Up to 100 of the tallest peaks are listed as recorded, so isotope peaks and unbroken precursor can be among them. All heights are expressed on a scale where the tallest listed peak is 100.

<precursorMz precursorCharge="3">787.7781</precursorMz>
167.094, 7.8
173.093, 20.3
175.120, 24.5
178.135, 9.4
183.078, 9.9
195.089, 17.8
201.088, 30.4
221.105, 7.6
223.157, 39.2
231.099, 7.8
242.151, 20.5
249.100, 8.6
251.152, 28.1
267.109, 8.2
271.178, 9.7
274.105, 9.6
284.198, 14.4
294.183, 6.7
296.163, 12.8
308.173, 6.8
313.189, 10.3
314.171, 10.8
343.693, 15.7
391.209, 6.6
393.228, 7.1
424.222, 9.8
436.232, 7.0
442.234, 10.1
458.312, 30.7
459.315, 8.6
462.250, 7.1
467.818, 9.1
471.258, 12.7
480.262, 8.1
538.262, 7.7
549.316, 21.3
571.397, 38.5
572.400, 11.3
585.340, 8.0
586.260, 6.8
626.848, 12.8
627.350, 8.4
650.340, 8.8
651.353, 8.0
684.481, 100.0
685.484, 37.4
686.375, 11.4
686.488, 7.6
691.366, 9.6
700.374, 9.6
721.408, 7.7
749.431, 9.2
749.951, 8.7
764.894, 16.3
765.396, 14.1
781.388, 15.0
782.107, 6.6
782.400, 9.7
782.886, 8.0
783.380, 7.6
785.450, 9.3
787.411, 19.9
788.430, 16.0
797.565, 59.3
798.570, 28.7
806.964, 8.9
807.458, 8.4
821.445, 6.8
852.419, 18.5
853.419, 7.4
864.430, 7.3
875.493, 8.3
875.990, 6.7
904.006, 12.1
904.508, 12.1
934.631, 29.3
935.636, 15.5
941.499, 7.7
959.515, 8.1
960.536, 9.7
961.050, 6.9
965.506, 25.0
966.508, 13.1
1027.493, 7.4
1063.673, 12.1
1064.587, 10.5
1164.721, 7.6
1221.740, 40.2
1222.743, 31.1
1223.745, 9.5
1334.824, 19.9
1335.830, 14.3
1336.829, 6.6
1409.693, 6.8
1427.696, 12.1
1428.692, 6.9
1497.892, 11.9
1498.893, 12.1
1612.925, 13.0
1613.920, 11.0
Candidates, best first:
- EALQLGHN[Deamidated]YIGTEHILLGLIR (confident)
Mods: deamidation on N8; Calculated monoisotopic mass: 2360.2852 Da; Matched intensity: 69%; Cleavages seen: 17 of 20; Protein match: ATP-dependent Clp protease ATP-binding subunit ClpC1 (clpC1, A0R574); Protein positions: 94-114
Labelled peaks:
m/z 175.120: y1
m/z 458.312: y4
m/z 571.397: y5
m/z 684.481: y6
m/z 797.565: y7
m/z 934.631: y8
m/z 467.818: y8++
m/z 1063.673: y9
m/z 1164.721: y10
m/z 1221.740: y11
m/z 1334.824: y12
m/z 1497.892: y13
m/z 1612.925: y14
m/z 806.964: y14++
m/z 875.493: y15++
m/z 904.006: y16++
m/z 960.536: y17++
m/z 201.088: b2
m/z 314.171: b3
m/z 442.234: b4
m/z 864.430: b8
m/z 1027.493: b9
m/z 1427.696: b13
m/z 782.886: b14++
m/z 271.178: y2-NH3
m/z 183.078: b2-H2O
m/z 296.163: b3-H2O
m/z 424.222: b4-H2O
m/z 1409.693: b13-H2O
m/z 173.093: a2
m/z 167.094: internal-GH-CO
m/z 195.089: internal-GH
m/z 223.157: internal-HI-CO
m/z 231.099: internal-TE
m/z 242.151: internal-LQ
m/z 249.100: internal-EH-H2O
m/z 251.152: internal-HI
m/z 267.109: internal-EH
m/z 284.198: internal-LLG
m/z 308.173: internal-LGH
m/z 313.189: internal-ALQ
m/z 436.232: internal-QLGH
m/z 459.315: y4 13C
m/z 572.400: y5 13C
m/z 685.484: y6 13C
m/z 686.488: y6 13C2
m/z 798.570: y7 13C
m/z 807.458: y14++ 13C
m/z 875.990: y15++ 13C
m/z 904.508: y16++ 13C
m/z 935.636: y8 13C
m/z 1222.743: y11 13C
m/z 1223.745: y11 13C2
m/z 1335.830: y12 13C
m/z 1336.829: y12 13C2
m/z 1428.692: b13 13C
m/z 1498.893: y13 13C
m/z 1613.920: y14 13C

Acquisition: Source organism: Mycolicibacterium smegmatis MC2 155. Recorded for this sample: strain: MC2155; treatment: anti-FLAG co-immunoprecipitation. Proteins were digested with trypsin. Acquired on Q Exactive.